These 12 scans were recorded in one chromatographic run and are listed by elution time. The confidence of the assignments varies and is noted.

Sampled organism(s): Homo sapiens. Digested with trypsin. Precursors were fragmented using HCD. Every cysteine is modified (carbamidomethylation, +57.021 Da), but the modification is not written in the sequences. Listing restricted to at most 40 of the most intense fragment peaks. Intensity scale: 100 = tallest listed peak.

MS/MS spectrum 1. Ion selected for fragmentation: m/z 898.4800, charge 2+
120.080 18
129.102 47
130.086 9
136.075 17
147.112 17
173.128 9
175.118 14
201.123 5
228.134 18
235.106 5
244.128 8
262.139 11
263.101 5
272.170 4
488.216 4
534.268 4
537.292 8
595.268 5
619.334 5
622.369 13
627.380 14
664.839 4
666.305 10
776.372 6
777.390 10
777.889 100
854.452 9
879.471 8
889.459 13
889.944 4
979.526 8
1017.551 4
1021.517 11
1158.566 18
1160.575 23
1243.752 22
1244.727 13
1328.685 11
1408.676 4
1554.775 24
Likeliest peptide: LKPEGLHQ[Deamidated]LLAGFEDK (prob. 99%)
Modifications: deamidation on Q8
Chemical formula: C82H130N20O25
Theoretical neutral mass: 1794.9516 Da
Annotation:
777.889 → y14(2+)
129.102 → y1-H2O
1554.775 → y14
120.080 → immonium F
1158.566 → y10
147.112 → y1
1021.517 → y9
1328.685 → y12
262.139 → y2
666.305 → y6
130.086 → y1-NH3
244.128 → y2-H2O
595.268 → y5
534.268 → PEGLH internal
664.839 → y12(2+)

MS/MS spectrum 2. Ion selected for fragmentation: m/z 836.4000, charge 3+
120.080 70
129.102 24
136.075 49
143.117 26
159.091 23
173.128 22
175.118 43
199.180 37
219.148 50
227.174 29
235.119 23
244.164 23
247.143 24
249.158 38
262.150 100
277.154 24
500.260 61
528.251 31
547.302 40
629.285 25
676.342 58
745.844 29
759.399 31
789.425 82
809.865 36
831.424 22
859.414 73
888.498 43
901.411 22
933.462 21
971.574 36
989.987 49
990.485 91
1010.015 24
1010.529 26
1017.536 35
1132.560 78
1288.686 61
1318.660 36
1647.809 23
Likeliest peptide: IYNHPPHPTMSVDEVLEMLQR isolated at M+1 (prob. 90%)
Modifications: none
Chemical formula: C110H172N30O33S2
Theoretical neutral mass: 2505.2145 Da
Annotation:
990.485 → y17(2+) isotope
789.425 → y6
1132.560 → y9
859.414 → b7
500.260 → a4
676.342 → y5
136.075 → immonium Y
989.987 → y17(2+)
175.118 → y1
888.498 → y7
547.302 → y4
249.158 → a2
809.865 → b14(2+)
1318.660 → y11
1017.536 → y8
528.251 → b4
277.154 → b2
235.119 → HP internal
1647.809 → y14
831.424 → a7

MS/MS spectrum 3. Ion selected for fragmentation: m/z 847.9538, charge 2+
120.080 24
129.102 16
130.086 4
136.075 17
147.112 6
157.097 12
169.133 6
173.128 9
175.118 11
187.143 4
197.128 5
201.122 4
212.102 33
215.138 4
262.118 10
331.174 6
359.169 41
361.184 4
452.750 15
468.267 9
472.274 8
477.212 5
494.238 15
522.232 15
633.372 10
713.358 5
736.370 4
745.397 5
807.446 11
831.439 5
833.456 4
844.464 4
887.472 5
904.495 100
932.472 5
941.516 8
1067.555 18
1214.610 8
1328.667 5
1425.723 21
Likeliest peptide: [Carbamyl]-IIPNFYPPLEGHVR (prob. 99%)
Modifications: carbamylation on the N-terminus
Chemical formula: C80H119N21O20
Theoretical neutral mass: 1693.8940 Da
Annotation:
904.495 → y8
359.169 → PNF internal
212.102 → PN internal
120.080 → immonium F
1425.723 → y12
1067.555 → y9
136.075 → immonium Y
129.102 → a1
452.750 → y8(2+)
522.232 → PNFY internal
157.097 → b1
175.118 → y1
807.446 → y7
262.118 → NF internal
468.267 → y4
1214.610 → y10
713.358 → y12(2+)
887.472 → y8-NH3
1328.667 → y11

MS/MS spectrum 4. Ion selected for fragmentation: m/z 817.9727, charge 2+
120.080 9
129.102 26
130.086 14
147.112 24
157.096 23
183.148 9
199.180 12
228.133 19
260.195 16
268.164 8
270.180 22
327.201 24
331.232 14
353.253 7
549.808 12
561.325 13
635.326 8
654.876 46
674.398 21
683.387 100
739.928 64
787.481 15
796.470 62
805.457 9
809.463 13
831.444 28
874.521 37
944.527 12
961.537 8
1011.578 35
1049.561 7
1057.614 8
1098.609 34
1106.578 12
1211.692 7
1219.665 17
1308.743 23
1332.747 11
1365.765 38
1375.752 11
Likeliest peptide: [Carbamyl]-LIGPLSHSILTEAIK (prob. 99%)
Modifications: carbamylation on the N-terminus
Chemical formula: C74H127N19O22
Theoretical neutral mass: 1633.9403 Da
Annotation:
683.387 → y13(2+)
739.928 → y14(2+)
654.876 → y12(2+)
1365.765 → y13
874.521 → y8
1011.578 → y9
1098.609 → y10
129.102 → a1
147.112 → y1
327.201 → b3
157.096 → b1
1308.743 → y12
270.180 → b2
674.398 → y6
260.195 → y2
787.481 → y7
331.232 → y3
130.086 → y1-NH3
809.463 → precursor-NH3(2+)
561.325 → y5
549.808 → y10(2+)
1375.752 → b13
268.164 → IGP internal
961.537 → b9
1211.692 → y11

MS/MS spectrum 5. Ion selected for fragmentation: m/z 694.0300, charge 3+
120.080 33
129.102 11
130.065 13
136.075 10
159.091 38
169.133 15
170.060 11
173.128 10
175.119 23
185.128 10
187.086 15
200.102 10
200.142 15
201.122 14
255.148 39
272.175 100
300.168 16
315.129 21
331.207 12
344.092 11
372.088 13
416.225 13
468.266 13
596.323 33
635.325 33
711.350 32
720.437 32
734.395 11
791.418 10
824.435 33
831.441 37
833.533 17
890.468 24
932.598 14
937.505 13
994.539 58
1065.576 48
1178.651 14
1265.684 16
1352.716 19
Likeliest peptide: WIAQDLSSLAGLLDQHGVR isolated at M+1 (prob. 70%); WIAQ[Deamidated]DLSSLAGLLDQHGVR (prob. 15%)
A deamidated peptide is hard to tell from a heavier isotope of the unmodified one.
Annotation, assuming the first:
272.175 → a2
994.539 → y9
1065.576 → y10
159.091 → immonium W
596.323 → y5
824.435 → y7
711.350 → y6
890.468 → y17(2+)
175.119 → y1
315.129 → AQD internal
1352.716 → y13
1265.684 → y12
300.168 → b2
201.122 → LS internal
1178.651 → y11
468.266 → y4
331.207 → y3
200.102 → AQ internal
185.128 → IA internal
173.128 → LS-CO internal

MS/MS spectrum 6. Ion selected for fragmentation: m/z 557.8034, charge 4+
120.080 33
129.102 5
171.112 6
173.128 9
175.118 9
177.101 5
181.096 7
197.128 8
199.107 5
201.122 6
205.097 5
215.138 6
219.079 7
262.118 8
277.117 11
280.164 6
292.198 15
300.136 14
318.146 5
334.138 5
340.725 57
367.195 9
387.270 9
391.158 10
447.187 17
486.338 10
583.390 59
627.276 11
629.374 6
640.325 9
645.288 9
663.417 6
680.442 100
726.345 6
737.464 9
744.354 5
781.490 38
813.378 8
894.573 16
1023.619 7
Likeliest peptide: MSVQ[Deamidated]PTVSLGGFEITPPVVLR (prob. 99%)
Modifications: deamidation on Q4
Chemical formula: C101H166N24O30S
Theoretical neutral mass: 2227.1922 Da
Annotation:
680.442 → y6
583.390 → y5
340.725 → y6(2+)
781.490 → y7
120.080 → immonium F
447.187 → b4
894.573 → y8
292.198 → y5(2+)
300.136 → b3-H2O
627.276 → b6-H2O
277.117 → FE internal
486.338 → y4
391.158 → GGFE internal
173.128 → TV-CO internal
387.270 → y3
175.118 → y1
645.288 → b6
262.118 → GGF internal
813.378 → b8-H2O
197.128 → PV internal
1023.619 → y9
219.079 → b2
181.096 → PT-H2O internal
663.417 → y6-NH3
171.112 → LG internal
726.345 → b7-H2O
215.138 → IT internal
201.122 → TV internal
199.107 → PT internal
177.101 → GF-CO internal
334.138 → GFE internal
205.097 → GF internal
744.354 → b7
318.146 → b3

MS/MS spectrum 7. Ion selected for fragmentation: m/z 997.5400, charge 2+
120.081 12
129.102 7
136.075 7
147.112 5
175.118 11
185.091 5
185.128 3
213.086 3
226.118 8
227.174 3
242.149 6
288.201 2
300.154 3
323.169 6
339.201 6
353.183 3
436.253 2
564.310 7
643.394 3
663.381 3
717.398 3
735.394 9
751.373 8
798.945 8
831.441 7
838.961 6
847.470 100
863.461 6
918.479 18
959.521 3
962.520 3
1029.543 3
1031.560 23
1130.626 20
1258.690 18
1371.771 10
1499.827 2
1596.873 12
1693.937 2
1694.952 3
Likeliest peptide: ALDPPQLQVISNAMNLLR isolated at M+1 (prob. 90%)
Modifications: none
Chemical formula: C87H149N25O26S
Theoretical neutral mass: 1992.0826 Da
Annotation:
847.470 → y15(2+)
1031.560 → y9
1130.626 → y10
918.479 → y8
1258.690 → y11
1596.873 → y14
175.118 → y1
1371.771 → y12
735.394 → b7
798.945 → y14(2+)
226.118 → PQ internal
831.441 → y7
564.310 → PPQLQ internal
863.461 → b8
323.169 → PPQ internal
339.201 → PQL internal
242.149 → QL internal
838.961 → y15-NH3(2+)
185.091 → DP-CO internal
1694.952 → y15 isotope
227.174 → LL internal
717.398 → y6
185.128 → b2
300.154 → b3
962.520 → b9
213.086 → DP internal
663.381 → PPQLQV internal
1693.937 → y15
1499.827 → y13
436.253 → PPQL internal
288.201 → y2

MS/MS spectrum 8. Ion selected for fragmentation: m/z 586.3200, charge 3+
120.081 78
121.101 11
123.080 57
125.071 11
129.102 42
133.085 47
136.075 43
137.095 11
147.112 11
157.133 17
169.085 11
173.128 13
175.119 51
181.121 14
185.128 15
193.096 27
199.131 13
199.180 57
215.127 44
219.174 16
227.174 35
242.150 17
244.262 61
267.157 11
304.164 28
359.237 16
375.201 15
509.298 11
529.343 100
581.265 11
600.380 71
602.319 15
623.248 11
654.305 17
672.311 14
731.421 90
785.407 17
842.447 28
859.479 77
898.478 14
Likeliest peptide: IAEGVN[Deamidated]SLLQMAGLLAR (prob. 90%)
Modifications: deamidation on N6
Chemical formula: C76H133N21O24S
Theoretical neutral mass: 1755.9553 Da
Annotation:
529.343 → y5
731.421 → y7
859.479 → y8
600.380 → y6
199.180 → LL-CO internal
175.119 → y1
227.174 → LL internal
842.447 → y8-NH3
242.150 → LQ internal
785.407 → b8
157.133 → a2
654.305 → b7-H2O
359.237 → y3
185.128 → b2
672.311 → b7
898.478 → b9

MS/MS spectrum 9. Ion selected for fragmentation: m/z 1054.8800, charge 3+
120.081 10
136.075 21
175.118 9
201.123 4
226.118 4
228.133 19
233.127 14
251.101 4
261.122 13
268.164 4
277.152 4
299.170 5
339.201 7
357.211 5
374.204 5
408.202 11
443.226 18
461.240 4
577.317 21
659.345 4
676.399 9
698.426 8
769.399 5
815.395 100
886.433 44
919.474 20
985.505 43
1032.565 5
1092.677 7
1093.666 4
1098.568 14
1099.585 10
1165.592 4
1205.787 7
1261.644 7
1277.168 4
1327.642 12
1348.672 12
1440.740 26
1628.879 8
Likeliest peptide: LYGEPVLTYQYLPYISYLVAPGSASGPSR isolated at M+1 (prob. 90%)
Modifications: none
Chemical formula: C149H221N33O43
Theoretical neutral mass: 3160.6121 Da
Annotation:
815.395 → y9
886.433 → y10
985.505 → y11
1440.740 → b12
136.075 → immonium Y
233.127 → PY-CO internal
1098.568 → y12
261.122 → PY internal
1327.642 → b11
1348.672 → y14
408.202 → y9(2+)
175.118 → y1
1261.644 → y13
374.204 → YLP internal
226.118 → APG internal
268.164 → VAP internal
461.240 → PYIS internal
659.345 → b6
201.123 → IS internal
277.152 → b2
251.101 → SY internal

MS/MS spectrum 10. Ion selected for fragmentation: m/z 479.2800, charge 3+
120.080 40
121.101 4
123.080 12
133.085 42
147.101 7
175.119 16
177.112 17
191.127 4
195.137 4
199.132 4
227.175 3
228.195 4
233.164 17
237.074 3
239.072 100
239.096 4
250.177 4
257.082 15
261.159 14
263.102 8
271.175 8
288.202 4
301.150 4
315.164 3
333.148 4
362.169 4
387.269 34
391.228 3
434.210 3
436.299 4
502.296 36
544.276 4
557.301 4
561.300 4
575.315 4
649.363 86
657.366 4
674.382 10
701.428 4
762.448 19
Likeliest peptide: FLLSNVLFDVLR (prob. 99%)
Modifications: none
Chemical formula: C69H110N16O17
Theoretical neutral mass: 1434.8235 Da
Annotation:
649.363 → y5
120.080 → immonium F
502.296 → y4
387.269 → y3
762.448 → y6
233.164 → a2
175.119 → y1
261.159 → b2
674.382 → b6
263.102 → FD internal
271.175 → y2-NH3
575.315 → b5
301.150 → SNV internal
557.301 → b5-H2O
362.169 → FDV internal
288.202 → y2
315.164 → LSN internal
227.175 → LL internal

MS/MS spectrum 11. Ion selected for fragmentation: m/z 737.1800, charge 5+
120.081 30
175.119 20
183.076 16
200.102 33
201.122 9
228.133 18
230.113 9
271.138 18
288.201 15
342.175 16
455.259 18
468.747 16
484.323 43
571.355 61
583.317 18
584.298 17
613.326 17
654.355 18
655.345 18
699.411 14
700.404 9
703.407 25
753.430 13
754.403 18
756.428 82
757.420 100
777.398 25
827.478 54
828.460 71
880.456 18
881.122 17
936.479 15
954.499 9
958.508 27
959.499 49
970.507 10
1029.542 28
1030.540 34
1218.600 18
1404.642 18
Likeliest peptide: AQAALQAVNSVQSGNLALAASAAAVDAGMAMAGQ[Deamidated]SPVLR (prob. 65%); AQAALQAVNSVQSGNLALAASAAAVDAGMAMAGQSPVLR isolated at M+1 (prob. 20%)
A deamidated peptide is hard to tell from a heavier isotope of the unmodified one.
Annotation, assuming the first:
757.420 → y7
828.460 → y8
571.355 → y5
959.499 → y9
484.323 → y4
1030.540 → y10
200.102 → b2
175.119 → y1
654.355 → b7
1218.600 → y12
1404.642 → y14
271.138 → b3
455.259 → b5
228.133 → VQ internal
583.317 → b6
183.076 → b2-NH3
342.175 → b4
936.479 → b10-H2O
288.201 → y2
753.430 → b8
700.404 → y6
954.499 → b10
230.113 → AAS internal

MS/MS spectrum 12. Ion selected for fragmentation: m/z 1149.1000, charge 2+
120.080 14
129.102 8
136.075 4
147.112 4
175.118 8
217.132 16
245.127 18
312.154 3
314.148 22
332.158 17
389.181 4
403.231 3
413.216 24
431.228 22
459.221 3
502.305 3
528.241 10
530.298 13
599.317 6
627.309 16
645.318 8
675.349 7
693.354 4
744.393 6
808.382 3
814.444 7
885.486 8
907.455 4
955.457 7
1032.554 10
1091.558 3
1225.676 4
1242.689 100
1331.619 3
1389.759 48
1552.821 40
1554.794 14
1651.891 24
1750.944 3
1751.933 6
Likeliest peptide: DVPFSVVYFPLFANLNQLGR isolated at M+1 (prob. 90%)
Modifications: none
Chemical formula: C110H162N26O28
Theoretical neutral mass: 2295.2052 Da
Annotation:
1242.689 → y11
1389.759 → y12
1552.821 → y13
1651.891 → y14
314.148 → PFS-H2O internal
431.228 → a4
245.127 → PF internal
332.158 → PFS internal
627.309 → b6-H2O
217.132 → PF-CO internal
120.080 → immonium F
530.298 → PFSVV internal
528.241 → b5-H2O
1032.554 → y9
645.318 → b6
175.118 → y1
885.486 → y8
814.444 → y7
744.393 → b7
1751.933 → y15 isotope
136.075 → immonium Y
693.354 → PFSVVY internal
907.455 → b8
312.154 → b3
459.221 → b4
1750.944 → y15